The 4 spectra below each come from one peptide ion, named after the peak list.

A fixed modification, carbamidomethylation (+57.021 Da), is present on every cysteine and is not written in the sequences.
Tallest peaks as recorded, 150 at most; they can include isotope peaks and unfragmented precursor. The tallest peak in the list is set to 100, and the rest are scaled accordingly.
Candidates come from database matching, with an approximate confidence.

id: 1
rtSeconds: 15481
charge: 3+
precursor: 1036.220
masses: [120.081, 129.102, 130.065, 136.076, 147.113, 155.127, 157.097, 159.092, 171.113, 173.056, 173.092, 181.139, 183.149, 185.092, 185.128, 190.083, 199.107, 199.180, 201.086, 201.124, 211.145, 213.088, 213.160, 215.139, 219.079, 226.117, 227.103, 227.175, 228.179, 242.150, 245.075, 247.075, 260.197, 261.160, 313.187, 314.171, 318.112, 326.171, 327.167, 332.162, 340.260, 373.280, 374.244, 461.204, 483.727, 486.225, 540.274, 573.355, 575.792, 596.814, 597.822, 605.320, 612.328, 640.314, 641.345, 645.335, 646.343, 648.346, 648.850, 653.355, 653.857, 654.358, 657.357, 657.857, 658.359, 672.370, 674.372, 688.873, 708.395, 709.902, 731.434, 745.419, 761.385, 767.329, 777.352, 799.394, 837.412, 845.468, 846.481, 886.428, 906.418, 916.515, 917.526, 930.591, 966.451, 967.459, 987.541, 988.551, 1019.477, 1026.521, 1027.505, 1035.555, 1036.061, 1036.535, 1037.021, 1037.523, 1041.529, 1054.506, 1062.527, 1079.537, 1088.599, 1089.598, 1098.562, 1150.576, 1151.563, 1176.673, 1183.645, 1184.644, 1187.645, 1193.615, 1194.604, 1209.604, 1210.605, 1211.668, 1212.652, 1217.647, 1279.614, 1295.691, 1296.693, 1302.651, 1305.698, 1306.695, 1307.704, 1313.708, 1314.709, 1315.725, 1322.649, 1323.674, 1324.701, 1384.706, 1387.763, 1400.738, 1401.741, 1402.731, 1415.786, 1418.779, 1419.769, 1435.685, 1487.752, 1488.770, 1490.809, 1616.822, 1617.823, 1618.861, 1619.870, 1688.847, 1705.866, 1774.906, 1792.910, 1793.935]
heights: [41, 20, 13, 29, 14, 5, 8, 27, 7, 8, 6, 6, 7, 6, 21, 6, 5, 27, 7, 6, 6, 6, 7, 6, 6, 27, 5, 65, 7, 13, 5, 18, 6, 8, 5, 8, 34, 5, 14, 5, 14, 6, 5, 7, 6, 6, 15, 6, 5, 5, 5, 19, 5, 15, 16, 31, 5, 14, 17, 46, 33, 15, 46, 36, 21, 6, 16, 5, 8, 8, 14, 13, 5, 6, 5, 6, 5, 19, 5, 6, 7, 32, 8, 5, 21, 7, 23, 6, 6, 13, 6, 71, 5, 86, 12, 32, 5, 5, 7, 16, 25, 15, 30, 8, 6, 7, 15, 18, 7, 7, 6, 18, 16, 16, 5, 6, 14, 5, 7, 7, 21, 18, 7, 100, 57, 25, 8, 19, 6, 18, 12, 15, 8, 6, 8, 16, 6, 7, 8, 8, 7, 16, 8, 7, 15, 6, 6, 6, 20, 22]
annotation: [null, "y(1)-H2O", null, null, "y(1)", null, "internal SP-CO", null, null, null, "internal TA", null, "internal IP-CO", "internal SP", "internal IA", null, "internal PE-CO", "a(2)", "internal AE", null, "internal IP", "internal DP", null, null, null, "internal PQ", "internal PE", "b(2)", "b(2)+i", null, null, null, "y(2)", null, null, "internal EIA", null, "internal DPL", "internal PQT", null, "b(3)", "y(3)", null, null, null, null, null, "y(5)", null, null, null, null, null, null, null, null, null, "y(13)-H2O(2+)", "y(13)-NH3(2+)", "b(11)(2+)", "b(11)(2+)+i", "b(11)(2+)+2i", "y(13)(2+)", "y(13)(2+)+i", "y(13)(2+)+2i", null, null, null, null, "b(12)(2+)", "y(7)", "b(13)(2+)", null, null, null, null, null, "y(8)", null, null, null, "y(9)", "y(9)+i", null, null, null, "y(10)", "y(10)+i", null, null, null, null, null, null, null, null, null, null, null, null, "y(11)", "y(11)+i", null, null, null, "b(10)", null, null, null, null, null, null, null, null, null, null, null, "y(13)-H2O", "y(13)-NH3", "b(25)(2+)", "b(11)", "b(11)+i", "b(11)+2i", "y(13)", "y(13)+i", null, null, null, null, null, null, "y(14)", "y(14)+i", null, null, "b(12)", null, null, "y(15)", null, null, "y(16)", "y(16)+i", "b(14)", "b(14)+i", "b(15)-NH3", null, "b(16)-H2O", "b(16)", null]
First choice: LLIPERDPLEEIAESSPQTAANSAAELLK via the M+1 peak [90%]
Modifications: none
Molecular formula: C135H225N35O48
Monoisotopic mass: 3104.6241 Da
Cleavages seen: 19 of 28
Taxon: Homo sapiens
Order not fixed by the main ion series: P4-E10, P17-Q18, S23-A24

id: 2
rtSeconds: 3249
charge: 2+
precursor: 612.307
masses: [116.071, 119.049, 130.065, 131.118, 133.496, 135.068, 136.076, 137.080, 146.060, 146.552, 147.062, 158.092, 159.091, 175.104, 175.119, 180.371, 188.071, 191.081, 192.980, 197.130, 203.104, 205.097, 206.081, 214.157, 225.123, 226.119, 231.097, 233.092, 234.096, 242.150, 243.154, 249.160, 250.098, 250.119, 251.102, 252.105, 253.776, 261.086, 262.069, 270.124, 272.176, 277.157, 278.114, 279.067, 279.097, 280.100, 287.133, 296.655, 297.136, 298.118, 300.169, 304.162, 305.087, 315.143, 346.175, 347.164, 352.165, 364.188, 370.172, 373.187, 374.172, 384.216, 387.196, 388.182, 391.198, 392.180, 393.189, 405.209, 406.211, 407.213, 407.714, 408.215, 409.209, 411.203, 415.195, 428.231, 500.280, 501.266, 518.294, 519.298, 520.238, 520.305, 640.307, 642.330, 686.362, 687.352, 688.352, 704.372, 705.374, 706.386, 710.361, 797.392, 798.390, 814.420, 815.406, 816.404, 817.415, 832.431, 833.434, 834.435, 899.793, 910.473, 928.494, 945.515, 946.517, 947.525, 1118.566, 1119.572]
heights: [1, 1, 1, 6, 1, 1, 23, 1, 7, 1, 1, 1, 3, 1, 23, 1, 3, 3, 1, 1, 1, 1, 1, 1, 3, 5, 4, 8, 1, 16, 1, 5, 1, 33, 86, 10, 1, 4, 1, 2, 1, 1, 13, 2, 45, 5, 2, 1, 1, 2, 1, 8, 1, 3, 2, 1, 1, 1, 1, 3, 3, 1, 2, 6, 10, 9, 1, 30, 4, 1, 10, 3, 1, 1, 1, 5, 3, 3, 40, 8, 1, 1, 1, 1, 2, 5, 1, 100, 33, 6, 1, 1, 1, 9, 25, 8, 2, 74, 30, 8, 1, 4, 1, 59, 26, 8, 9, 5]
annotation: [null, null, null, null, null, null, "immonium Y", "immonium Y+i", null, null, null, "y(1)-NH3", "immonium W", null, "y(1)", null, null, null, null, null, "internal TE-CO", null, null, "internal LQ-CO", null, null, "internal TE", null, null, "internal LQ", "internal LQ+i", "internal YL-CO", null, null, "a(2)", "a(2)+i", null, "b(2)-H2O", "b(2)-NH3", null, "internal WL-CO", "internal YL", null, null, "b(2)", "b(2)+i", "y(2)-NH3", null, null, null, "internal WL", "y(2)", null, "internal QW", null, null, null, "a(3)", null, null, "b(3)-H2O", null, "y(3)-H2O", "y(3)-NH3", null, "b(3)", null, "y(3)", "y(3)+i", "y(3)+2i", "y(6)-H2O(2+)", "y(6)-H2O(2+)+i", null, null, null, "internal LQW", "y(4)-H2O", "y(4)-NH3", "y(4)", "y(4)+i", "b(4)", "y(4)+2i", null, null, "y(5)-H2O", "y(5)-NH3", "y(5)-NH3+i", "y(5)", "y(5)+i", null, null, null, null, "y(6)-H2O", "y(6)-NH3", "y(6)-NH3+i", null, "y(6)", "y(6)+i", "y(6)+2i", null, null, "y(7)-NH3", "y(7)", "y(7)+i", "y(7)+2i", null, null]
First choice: N(deam)YLQWLTER [99%]
Modifications: deamidation on N1
Molecular formula: C56H82N14O17
Monoisotopic mass: 1222.5982 Da
Cleavages seen: 7 of 8
Taxon: Homo sapiens
Order not fixed by the main ion series: N1-Y2

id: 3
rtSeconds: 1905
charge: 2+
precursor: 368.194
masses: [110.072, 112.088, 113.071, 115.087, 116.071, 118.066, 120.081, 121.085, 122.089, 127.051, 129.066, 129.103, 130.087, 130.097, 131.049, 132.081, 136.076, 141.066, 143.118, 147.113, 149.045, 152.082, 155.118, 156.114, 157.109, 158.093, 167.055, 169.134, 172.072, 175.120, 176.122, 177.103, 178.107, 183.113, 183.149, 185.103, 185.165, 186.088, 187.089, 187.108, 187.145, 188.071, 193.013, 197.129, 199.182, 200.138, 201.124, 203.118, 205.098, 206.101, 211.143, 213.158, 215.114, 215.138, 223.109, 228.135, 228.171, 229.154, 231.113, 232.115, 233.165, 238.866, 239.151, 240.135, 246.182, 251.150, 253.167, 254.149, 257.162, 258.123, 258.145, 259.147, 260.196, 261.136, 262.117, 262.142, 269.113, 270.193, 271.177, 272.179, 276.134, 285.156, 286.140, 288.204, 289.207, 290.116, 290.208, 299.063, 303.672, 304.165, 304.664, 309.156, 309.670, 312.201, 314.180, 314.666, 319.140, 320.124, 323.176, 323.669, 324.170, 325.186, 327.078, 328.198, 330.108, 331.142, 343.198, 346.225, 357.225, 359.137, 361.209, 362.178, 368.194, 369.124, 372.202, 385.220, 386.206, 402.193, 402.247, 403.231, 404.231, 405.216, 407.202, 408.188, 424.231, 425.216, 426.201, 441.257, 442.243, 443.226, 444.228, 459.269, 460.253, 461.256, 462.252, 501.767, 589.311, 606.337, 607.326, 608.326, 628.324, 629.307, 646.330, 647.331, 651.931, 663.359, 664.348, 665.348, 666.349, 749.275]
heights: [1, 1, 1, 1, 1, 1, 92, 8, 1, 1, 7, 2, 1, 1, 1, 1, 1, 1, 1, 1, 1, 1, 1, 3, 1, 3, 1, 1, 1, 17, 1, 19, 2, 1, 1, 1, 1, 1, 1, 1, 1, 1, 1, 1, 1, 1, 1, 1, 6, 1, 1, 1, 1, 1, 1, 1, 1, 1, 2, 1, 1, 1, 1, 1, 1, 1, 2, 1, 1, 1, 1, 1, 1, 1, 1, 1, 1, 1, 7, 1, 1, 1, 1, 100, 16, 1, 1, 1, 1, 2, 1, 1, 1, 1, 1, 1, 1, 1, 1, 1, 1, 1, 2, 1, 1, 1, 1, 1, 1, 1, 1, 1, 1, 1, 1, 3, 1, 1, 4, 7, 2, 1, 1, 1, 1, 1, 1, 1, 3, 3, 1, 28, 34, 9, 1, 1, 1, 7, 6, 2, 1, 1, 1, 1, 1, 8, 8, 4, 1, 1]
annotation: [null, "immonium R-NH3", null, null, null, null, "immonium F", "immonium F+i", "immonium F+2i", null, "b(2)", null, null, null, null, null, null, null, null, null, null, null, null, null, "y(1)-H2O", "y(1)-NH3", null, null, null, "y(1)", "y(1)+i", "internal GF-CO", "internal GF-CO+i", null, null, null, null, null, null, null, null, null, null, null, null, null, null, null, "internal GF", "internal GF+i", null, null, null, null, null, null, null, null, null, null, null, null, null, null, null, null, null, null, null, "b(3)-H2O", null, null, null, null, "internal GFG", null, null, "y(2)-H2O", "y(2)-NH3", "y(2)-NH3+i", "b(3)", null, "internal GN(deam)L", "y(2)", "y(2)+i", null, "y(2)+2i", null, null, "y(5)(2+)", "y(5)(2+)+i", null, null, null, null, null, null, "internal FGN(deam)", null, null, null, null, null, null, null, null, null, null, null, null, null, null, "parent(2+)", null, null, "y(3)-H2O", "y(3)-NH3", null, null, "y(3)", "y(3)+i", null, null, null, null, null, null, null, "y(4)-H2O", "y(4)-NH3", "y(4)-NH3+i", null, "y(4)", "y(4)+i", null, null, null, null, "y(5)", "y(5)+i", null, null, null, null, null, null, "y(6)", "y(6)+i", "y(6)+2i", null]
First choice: AGFGN(deam)LR [99%]
Modifications: deamidation on N5
Molecular formula: C32H50N10O10
Monoisotopic mass: 734.3711 Da
Cleavages seen: 6 of 6
Order not fixed by the main ion series: none

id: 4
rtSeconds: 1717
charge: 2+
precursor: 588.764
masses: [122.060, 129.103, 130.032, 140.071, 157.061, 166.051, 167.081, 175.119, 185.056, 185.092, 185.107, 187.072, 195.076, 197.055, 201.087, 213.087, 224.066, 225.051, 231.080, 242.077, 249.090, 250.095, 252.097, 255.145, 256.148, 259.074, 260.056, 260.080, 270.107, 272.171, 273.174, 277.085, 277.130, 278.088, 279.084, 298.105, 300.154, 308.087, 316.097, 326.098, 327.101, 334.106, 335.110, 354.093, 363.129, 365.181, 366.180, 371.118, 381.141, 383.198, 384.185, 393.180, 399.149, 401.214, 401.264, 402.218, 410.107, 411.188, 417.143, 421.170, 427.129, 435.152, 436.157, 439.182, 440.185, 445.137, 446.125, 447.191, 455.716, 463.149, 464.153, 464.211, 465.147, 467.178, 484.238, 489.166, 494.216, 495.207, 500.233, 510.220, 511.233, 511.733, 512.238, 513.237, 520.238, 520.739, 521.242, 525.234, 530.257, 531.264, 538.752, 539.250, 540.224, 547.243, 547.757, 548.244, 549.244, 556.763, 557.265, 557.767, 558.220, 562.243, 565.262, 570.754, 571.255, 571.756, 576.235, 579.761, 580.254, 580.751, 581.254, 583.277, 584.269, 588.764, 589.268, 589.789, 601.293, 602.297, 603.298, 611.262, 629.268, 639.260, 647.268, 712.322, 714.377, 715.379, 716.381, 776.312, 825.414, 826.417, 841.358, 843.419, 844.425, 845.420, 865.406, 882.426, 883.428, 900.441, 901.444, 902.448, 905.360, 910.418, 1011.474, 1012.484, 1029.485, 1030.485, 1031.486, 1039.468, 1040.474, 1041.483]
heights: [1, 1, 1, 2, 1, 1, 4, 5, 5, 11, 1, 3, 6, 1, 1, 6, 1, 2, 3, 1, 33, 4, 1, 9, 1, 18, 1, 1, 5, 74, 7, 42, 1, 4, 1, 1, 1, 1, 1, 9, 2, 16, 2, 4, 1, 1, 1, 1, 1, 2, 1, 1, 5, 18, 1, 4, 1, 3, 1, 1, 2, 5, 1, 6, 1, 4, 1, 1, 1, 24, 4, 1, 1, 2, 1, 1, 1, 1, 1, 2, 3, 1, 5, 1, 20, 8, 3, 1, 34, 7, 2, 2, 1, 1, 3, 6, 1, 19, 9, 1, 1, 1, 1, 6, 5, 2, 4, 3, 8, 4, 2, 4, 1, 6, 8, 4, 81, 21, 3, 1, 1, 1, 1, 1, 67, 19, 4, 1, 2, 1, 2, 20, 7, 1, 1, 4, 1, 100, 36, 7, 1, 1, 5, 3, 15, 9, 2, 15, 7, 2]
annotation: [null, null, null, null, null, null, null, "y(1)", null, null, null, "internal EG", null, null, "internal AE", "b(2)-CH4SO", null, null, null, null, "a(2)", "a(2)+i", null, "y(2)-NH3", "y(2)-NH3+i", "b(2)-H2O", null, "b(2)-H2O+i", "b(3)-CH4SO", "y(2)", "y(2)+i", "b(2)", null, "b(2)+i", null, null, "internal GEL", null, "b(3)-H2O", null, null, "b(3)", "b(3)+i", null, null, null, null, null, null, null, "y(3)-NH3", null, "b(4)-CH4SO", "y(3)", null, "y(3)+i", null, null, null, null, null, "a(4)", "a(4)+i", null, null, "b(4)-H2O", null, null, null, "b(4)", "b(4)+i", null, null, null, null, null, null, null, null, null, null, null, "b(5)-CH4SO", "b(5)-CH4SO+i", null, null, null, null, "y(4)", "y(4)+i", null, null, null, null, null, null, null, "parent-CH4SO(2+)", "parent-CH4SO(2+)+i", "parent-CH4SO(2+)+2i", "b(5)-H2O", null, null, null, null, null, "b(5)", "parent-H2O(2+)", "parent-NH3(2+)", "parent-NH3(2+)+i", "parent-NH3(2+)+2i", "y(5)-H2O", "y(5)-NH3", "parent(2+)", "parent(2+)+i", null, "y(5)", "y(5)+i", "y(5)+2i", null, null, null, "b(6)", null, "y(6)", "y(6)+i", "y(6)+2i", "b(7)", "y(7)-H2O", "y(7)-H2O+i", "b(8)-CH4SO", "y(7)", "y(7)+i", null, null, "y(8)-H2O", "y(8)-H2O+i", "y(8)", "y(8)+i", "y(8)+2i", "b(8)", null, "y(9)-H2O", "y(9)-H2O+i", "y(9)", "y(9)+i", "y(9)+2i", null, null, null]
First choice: M(ox)EGELAEEPR [99%]
Modifications: oxidation on M1
Molecular formula: C47H77N13O20S
Monoisotopic mass: 1175.5129 Da
Cleavages seen: 9 of 9
Taxon: Homo sapiens
Order not fixed by the main ion series: none

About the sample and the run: The sample was sourced from Homo sapiens. Digestion of the proteins employed trypsin. Note that fragmentation was by HCD.